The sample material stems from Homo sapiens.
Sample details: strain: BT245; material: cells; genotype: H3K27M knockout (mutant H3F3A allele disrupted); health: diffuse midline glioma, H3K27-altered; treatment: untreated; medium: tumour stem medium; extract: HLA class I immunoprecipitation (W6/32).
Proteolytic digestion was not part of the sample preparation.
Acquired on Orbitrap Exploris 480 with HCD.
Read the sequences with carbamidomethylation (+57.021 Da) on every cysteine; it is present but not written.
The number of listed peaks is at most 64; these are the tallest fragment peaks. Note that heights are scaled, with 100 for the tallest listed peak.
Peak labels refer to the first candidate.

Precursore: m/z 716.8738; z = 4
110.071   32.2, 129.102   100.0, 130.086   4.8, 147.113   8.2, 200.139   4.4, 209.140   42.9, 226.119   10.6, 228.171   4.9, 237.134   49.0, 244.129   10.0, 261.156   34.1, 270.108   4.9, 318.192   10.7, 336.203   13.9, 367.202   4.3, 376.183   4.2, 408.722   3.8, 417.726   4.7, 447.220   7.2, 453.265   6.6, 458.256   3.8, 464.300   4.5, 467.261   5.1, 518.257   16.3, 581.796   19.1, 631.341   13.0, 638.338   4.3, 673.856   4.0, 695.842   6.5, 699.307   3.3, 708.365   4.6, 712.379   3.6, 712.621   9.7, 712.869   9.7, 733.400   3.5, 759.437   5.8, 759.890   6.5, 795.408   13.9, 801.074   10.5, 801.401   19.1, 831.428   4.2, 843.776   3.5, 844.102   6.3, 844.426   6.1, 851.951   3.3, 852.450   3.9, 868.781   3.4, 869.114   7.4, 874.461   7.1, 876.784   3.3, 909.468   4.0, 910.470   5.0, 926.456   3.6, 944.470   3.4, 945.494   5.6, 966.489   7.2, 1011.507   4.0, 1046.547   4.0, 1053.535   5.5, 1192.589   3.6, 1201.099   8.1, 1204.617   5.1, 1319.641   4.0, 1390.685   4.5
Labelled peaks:
m/z 110.071: H immonium
m/z 226.119: y3-H2O
m/z 244.129: y3
m/z 581.796: y10++
m/z 638.338: y11++
m/z 673.856: b11++
m/z 695.842: y12++
m/z 712.379: parent-H2O++++
m/z 712.621: parent-NH3++++
m/z 712.869: parent-NH3++++ iso1
m/z 759.890: y13++
m/z 795.408: b13++
m/z 851.951: b14++
m/z 852.450: b14++ iso1
m/z 874.461: b21+++
m/z 909.468: b15++
m/z 1390.685: y12
Suggested sequence: THYKAQKTM[Oxidation]IQKDLDKEFDRKGPA - probable
Mods: oxidation on M9
Molecular formula: C125H202N36O39S
Theoretical neutral mass: 2863.4651 Da
Mass error: +0.4 ppm
Intensity explained: 24%
Bond coverage: 6 of 23
Protein: Probable helicase senataxin (SETX, Q7Z333)
Protein positions: 2346-2369
Organism: Homo sapiens
Order not fixed by the main ion series: T1-Q11, K16-K21, G22-A24